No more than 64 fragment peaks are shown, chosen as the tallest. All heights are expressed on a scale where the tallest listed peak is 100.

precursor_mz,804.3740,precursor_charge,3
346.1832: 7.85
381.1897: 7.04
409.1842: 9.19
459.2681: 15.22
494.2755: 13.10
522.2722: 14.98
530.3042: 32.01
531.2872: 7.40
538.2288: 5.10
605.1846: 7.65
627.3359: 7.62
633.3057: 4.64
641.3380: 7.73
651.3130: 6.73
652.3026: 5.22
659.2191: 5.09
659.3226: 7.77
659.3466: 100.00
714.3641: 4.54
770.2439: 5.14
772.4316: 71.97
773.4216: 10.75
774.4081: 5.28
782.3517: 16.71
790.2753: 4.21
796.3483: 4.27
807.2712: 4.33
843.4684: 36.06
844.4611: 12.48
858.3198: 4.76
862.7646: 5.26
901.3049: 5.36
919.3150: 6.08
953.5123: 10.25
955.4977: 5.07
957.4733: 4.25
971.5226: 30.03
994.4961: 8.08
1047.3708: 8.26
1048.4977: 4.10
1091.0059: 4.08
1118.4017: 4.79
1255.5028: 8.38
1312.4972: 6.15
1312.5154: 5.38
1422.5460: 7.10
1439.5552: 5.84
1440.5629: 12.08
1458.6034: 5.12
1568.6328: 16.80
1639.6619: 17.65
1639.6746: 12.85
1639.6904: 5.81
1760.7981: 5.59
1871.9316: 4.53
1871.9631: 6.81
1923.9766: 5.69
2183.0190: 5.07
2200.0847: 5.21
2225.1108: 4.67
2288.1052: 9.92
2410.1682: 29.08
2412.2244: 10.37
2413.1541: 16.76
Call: GFGFIEMNDDEGQQAIEALNGR
Conf.: 99%
Mods: none
Elemental formula: C102H155N29O37S
Calculated mass: 2410.0859 Da
Peaks accounted for:
346.1832 → y3
381.1897 → a4
409.1842 → b4
459.2681 → y4
494.2755 → a5
522.2722 → b5
530.3042 → y5
633.3057 → b6-H2O
641.3380 → y6-H2O
651.3130 → b6
659.3466 → y6
772.4316 → y7
782.3517 → b7
843.4684 → y8
953.5123 → y9-H2O
971.5226 → y9
1255.5028 → b11
1312.5154 → b12
1440.5629 → b13
1568.6328 → b14
1639.6746 → b15
1760.7981 → y16

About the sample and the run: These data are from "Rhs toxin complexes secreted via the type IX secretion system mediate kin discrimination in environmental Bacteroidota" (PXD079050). Sample origin: Chryseobacterium nematophagum. Recorded for this sample: material: culture supernatant (secreted proteins); time: overnight culture; extract: TCA precipitation. Digestion enzyme: trypsin. Instrument of acquisition: timsTOF HT.